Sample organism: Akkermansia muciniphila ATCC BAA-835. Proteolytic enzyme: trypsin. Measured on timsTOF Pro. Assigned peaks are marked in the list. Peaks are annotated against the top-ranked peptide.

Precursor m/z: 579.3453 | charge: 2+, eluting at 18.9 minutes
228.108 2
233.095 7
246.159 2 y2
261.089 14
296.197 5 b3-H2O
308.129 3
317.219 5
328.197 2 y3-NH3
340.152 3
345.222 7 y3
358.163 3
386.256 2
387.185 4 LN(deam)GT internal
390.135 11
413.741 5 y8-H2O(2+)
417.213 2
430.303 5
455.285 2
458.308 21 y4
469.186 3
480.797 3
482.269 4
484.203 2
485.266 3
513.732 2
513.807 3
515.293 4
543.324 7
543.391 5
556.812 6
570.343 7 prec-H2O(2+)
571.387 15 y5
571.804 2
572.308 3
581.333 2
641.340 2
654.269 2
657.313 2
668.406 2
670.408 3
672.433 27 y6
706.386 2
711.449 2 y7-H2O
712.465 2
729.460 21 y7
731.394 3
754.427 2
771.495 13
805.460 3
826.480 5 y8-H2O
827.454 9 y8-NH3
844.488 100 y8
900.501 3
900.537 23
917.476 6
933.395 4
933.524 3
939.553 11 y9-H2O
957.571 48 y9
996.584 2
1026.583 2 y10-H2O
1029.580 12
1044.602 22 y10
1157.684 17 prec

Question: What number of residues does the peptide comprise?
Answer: Number of residues: 11.

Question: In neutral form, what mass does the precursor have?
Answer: 1156.676 Da, obtained as 2 × (m/z − 1.00728).

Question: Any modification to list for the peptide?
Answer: Yes, it carries deamidation on N4.

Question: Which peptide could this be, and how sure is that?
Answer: LSLN(deam)GTIIVAR
Chance of being right: 0.99

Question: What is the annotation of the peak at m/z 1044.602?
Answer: Assignment for m/z 1044.602: y10, i.e. the last 10 residues (SLNGTIIVAR), charge 1+.

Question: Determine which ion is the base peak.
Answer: Ion y8 is the peak at m/z 844.488: the last 8 residues (NGTIIVAR), charge 1+.

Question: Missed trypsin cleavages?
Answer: The peptide contains none.